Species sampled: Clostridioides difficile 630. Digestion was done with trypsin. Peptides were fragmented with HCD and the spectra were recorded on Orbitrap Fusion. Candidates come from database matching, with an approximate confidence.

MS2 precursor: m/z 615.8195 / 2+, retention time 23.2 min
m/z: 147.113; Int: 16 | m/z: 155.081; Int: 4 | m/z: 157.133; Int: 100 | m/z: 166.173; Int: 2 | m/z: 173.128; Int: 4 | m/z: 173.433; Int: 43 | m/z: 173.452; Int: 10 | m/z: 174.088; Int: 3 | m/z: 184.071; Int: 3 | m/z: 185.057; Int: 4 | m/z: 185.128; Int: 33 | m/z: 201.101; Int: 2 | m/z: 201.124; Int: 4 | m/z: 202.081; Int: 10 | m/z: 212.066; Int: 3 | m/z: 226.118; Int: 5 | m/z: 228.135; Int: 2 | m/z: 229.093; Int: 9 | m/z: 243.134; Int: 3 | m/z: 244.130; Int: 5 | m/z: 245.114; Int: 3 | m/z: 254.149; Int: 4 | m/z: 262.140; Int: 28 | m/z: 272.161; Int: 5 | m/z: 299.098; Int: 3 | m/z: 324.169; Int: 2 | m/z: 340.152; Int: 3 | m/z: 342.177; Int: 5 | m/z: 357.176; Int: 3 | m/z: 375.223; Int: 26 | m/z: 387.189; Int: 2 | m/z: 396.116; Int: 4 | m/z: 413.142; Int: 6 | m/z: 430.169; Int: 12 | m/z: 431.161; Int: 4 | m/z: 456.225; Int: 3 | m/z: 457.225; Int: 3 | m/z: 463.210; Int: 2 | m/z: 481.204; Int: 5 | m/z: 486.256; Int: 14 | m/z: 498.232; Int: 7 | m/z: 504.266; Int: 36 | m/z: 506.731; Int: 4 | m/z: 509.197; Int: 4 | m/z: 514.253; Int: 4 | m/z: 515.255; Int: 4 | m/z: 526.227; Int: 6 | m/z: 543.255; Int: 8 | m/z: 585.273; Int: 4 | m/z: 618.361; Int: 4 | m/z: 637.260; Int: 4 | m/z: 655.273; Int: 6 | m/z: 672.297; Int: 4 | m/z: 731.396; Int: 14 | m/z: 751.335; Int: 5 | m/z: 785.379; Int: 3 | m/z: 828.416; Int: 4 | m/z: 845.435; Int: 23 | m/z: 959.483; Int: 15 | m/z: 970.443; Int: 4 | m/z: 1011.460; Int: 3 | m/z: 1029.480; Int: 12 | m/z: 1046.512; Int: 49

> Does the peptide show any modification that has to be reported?
The answer is no.

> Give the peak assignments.
y1 +K = 147.113; y2 +D = 262.140; y3 +L = 375.223; y4 +E = 504.266; y6 +NI = 731.396; y7 +N = 845.435; y8 +N = 959.483; y9 +S = 1046.512; b2 +AL = 185.128; b3 +S = 272.161; y2-H2O = 244.130; y2-NH3 = 245.114; y4-H2O = 486.256; y7-NH3 = 828.416; y9-NH3 = 1029.480; b3-H2O = 254.149; a2 = 157.133; int. LS-CO = 173.128; int. SN-CO = 174.088; int. SN-H2O = 184.071; int. LS = 201.124; int. SN = 202.081; int. NI = 228.135; int. NN = 229.093; int. IE = 243.134; int. NNI = 342.177; int. NIE = 357.176; int. SNNN = 430.169

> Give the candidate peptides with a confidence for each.
ALSNNNIELDK
Confidence: 99%
Also possible: none

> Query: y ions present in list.
y1, y2, y3, y4, y6, y7, y8 and y9.